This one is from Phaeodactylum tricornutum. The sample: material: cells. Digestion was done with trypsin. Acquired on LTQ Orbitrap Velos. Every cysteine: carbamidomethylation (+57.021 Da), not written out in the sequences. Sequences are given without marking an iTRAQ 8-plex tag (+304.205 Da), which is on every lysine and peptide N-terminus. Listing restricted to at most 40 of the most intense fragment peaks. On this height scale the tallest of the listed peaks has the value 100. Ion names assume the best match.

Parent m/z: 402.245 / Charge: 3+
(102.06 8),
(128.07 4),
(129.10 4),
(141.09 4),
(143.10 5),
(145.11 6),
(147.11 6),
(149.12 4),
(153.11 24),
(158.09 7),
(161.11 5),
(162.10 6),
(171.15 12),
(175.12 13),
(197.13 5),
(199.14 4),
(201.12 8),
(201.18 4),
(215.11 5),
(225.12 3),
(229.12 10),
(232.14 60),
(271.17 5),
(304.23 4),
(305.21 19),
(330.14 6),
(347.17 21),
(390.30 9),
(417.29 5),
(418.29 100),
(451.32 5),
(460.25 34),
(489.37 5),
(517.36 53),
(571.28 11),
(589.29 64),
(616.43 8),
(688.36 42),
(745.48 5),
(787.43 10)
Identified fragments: immonium E = 102.06, y1-NH3 = 158.09, internal-VV-CO = 171.15, y1 = 175.12, internal-VV = 199.14, internal-VE-CO = 201.12, y2-NH3 = 215.11, internal-VE = 229.12, y2 = 232.14, y3-NH3 = 330.14, y3 = 347.17, a1 = 390.30, b1 = 418.29, y4 = 460.25, a2 = 489.37, b2 = 517.36, y5-H2O = 571.28, y5 = 589.29, b3 = 616.43, y6 = 688.36, b4 = 745.48, y7 = 787.43
Interpretation: IVVELN[+0.9840]GR 0.99
Modified residues: deamidation on N6
Elemental formula: C46[13C]7H93N14[15N]O16
Calculated monoisotopic mass: 1203.7130 Da
Intensity explained: 81%
Bond coverage: 7 of 7
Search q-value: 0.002
Protein: 40S ribosomal protein S15a (PHATRDRAFT_23691, B7GCP9)
Residues: 61-68
Protein's organism: Phaeodactylum tricornutum
Order not fixed by the main ion series: none